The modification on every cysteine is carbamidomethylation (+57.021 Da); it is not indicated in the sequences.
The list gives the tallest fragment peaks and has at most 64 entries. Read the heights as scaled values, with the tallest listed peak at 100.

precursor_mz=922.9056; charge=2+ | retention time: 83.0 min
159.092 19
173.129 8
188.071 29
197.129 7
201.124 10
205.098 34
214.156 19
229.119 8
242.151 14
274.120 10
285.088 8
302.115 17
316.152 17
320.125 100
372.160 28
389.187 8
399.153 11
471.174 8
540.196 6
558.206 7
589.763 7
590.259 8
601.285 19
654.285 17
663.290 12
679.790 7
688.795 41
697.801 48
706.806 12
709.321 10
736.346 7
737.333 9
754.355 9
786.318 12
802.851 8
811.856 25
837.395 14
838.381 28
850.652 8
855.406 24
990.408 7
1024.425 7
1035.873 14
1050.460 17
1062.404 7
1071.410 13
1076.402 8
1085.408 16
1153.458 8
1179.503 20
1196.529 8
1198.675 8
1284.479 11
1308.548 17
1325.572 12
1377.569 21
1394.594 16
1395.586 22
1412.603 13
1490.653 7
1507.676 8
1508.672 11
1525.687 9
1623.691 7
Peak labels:
159.09	imm W
173.13	internal-SI-CO
201.12	internal-SI
205.10	y1
214.16	a2
229.12	internal-VE
242.15	b2
302.12	y2-H2O
316.15	internal-SID
320.13	y2
372.16	b3-NH3
389.19	b3
471.17	internal-PDEE
558.21	internal-PDEES
589.76	b10-H2O++
590.26	b10-NH3++
654.29	b11-H2O++
663.29	b11++
697.80	b12-H2O++
706.81	b12++
736.35	b6-H2O
737.33	b6-NH3
754.36	b6
811.86	b14-H2O++
837.40	b7-H2O
838.38	b7-NH3
855.41	b7
990.41	y8
1050.46	b9-NH3
1179.50	b10-NH3
1196.53	b10
1308.55	b11-NH3
1325.57	b11
1394.59	b12-H2O
1395.59	b12-NH3
1412.60	b12
1507.68	b13-H2O
1508.67	b13-NH3
1525.69	b13
1623.69	b14-NH3
Proposed sequence: QLM[+15.9949]VEHTPDEESIDW
Probability: 0.99
PTMs: oxidation on M3
Theoretical neutral mass: 1843.7934 Da
Precursor mass error: +1.7 ppm
Protein match: Vesicular integral-membrane protein VIP36 (LMAN2, Q12907)
Position in protein: 275-289
Protein's organism: Homo sapiens
Observed mass: 1843.797 Da
Order not shown by the fragments: Q1-L2, V4-H6, P8-E10

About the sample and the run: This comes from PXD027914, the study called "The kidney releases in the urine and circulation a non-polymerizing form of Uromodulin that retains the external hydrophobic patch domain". The sample analysed here came from Homo sapiens. Conditions of this sample: method: Orbitrap Fusion Lumos, chymotrypsin digest, EThcD. Cleaved with chymotrypsin. Frag. method: HCD.